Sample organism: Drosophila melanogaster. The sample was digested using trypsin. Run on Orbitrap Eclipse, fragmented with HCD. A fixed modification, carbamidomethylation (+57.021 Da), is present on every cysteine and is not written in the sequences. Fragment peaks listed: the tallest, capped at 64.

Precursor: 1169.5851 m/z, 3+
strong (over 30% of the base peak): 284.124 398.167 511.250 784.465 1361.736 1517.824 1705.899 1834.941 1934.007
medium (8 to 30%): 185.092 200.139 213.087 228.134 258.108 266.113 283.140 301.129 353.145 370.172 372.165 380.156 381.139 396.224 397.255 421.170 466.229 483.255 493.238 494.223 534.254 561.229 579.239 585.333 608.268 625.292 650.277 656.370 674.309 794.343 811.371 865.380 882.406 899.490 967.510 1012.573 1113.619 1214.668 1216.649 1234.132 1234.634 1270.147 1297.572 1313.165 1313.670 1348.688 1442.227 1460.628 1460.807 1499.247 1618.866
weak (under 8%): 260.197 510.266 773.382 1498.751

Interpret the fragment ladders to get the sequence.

Precursor record: m/z 1169.5851 | charge 3+ | neutral mass 3505.733 Da.

y ions in order from the C-terminus, measured from water plus a proton (19.018):
y2 260.197: +241.179 = a gap that could be K + L/I
y3 397.255: +137.058 = H
y5 585.333: +188.078 = a gap that could be G + M, or S + T
y6 656.370: +71.037 = A
y7 784.465: +128.095 = K
y8 899.490: +115.025 = D
y9 1012.573: +113.083 = L/I
y10 1113.619: +101.046 = T
y11 1214.668: +101.049 = T
y12 1361.736: +147.068 = F
y13 1460.807: +99.071 = V
y14 1517.824: +57.017 = G
y15 1618.866: +101.042 = T
y16 1705.899: +87.033 = S
y17 1834.941: +129.042 = E
y18 1934.007: +99.066 = V
MH+ exceeds the last y ion by 1572.73, corresponding to a gap of unknown composition

Reading from the N-terminal end, the b series starts at a proton (1.007):
b2 213.087: +212.080 = a gap that could be D + P
b3 284.124: +71.037 = A
b4 398.167: +114.043 = N
b5 511.250: +113.083 = L/I
b6 625.292: +114.042 = N
b7 811.371: +186.079 = W
b8 882.406: +71.035 = A
b(n) 1297.572: +415.166 = a gap of unknown composition
b(n) 1460.628: +163.056 = Y

Joining the ladders at b 1460.628 and y 1934.007: 113.11 = L/I

So far the sequence reads [212.080 Da]ANLNWA[415.166 Da]YLVESTGVFTTLDKA[188.078 Da]H[241.179 Da], with masses in place of the unread parts. L is written for L/I.

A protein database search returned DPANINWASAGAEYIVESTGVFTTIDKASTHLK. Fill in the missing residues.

The gap of 212.080 is DP, calculated 212.080.
The gap of 415.166 is SAGAE, calculated 415.170.
The gap of 188.078 is ST, calculated 188.080.
The gap of 241.179 is LK, calculated 241.179.
Total: 3505.737 Da calculated, 3505.733 Da from the precursor.

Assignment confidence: 99%
Peak identities: 398.167 b4, 511.250 b5, 1361.736 y12, 784.465 y7, 284.124 b3, 1705.899 y16, 1517.824 y14, 1834.941 y17, 1934.007 y18, 1313.670 y25(2+)+i, 1214.668 y11, 899.490 y8, 283.140 PAN internal, 811.371 b7, 1618.866 y15, 213.087 b2, 1234.634 y23(2+)+i, 1499.247 y28(2+)+i, 625.292 b6, 656.370 y6, 1113.619 y10, 396.224 PANI internal, 1348.688 y26(2+), 794.343 b7-17, 483.255 a5, 381.139 b4-17, 185.092 a2, 608.268 b6-17, 1012.573 y9, 882.406 b8, 266.113 b3-18, 397.255 y3, 228.134 NI internal, 1297.572 b13, 585.333 y5, 1460.807 y13, 301.129 NW internal, 1313.165 y25(2+), 967.510 y18(2+), 865.380 b8-17, 200.139 KA internal, 494.223 b5-17, 1234.132 y23(2+), 380.156 b4-18, 493.238 b5-18, 372.165 NWA internal, 370.172 a4, 258.108 GAE internal, 1460.628 b14, 421.170 GAEY internal, 260.197 y2, 510.266 PANIN internal, 1498.751 y28(2+)